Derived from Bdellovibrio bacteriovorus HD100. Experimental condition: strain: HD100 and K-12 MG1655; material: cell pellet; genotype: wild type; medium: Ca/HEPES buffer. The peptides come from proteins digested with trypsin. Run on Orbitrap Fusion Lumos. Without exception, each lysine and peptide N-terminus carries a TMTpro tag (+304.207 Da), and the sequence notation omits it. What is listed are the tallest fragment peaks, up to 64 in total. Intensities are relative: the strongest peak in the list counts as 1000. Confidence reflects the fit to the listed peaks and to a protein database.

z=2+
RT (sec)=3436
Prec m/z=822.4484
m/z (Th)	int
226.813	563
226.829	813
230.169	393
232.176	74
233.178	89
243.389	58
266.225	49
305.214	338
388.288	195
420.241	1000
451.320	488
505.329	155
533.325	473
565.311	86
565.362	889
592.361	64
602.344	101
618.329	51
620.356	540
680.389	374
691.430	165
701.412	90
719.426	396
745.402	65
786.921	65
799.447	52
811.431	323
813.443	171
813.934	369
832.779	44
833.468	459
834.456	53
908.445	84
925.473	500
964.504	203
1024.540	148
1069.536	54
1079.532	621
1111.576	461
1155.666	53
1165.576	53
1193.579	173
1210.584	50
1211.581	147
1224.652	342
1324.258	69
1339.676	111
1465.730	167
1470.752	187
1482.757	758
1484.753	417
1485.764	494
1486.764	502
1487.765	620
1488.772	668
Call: DISVNMDNK (99%)
PTMs: only the fixed ones | Elemental formula: C57[13C]14H120N14[15N]4O23S | Intensity explained: 56% | Cleavages seen: 8 of 8 | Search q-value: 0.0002 | Source protein: TIGR03545 family protein (Bd2946, Q6MJ40) | Observed mass: 1642.882 Da | Residues the ladder does not order: none
Peak identities:
whole tag	305.214
b1	420.241
y1	451.320
a2	505.329
b2	533.325
y2	565.362
a3	592.361
b3-H2O	602.344
b3	620.356
y3	680.389
a4	691.430
b4-H2O	701.412
b4	719.426
y4	811.431
p-H2O++	813.443
p-NH3++	813.934
b5	833.468
y5-NH3	908.445
y5	925.473
b6	964.504
y6	1024.540
b7	1079.532
y7	1111.576
a8	1165.576
b8	1193.579
y8	1224.652